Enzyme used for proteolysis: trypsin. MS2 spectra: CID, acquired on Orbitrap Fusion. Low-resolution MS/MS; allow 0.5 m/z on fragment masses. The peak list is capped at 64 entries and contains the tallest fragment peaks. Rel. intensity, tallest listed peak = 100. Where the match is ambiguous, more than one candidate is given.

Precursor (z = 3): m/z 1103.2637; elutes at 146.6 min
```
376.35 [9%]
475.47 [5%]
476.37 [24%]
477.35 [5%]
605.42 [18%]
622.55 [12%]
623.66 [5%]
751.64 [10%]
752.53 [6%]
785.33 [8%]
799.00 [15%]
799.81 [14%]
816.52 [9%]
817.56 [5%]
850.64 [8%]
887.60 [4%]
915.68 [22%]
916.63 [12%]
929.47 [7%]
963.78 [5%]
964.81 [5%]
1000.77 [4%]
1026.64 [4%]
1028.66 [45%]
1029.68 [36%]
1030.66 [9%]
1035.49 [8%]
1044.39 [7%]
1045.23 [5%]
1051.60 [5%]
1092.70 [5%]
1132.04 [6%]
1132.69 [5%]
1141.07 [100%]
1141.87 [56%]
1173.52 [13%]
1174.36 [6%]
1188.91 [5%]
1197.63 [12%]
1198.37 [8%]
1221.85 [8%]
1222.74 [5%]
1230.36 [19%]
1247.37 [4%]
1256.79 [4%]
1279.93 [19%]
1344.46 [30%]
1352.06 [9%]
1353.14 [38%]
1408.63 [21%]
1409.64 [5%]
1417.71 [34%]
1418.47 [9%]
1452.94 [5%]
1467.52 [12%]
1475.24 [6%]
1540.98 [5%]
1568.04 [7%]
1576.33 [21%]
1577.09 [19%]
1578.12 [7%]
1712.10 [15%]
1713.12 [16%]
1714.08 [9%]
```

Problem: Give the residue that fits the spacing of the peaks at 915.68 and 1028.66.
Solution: Gap 112.98: leucine or isoleucine (L/I), residue mass 113.08.

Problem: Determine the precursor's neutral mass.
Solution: The neutral mass is 3306.769 Da, from (m/z − 1.00728) × 3.

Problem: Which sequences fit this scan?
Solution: [TMT6plex]-MDEPNVIPNK[TMT6plex]PYTEEELVEFVK[TMT6plex]
Conf.: almost certain, 99%

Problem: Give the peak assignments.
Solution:
- y1, 376.35
- y2, 475.47
- b2, 476.37
- b2+i, 477.35
- b3, 605.42
- y3, 622.55
- y3+i, 623.66
- y4, 751.64
- y4+i, 752.53
- b5, 816.52
- b5+i, 817.56
- y5, 850.64
- a6, 887.60
- b6, 915.68
- b6+i, 916.63
- y6, 963.78
- b7, 1028.66
- b7+i, 1029.68
- y13^2 or b14-18^2, 1035.49
- b14^2, 1044.39
- y15^2, 1141.07
- b16^2, 1173.52
- y16^2, 1197.63
- y8, 1221.85
- b20^2, 1417.71
- y12, 1712.10
- y12+i, 1713.12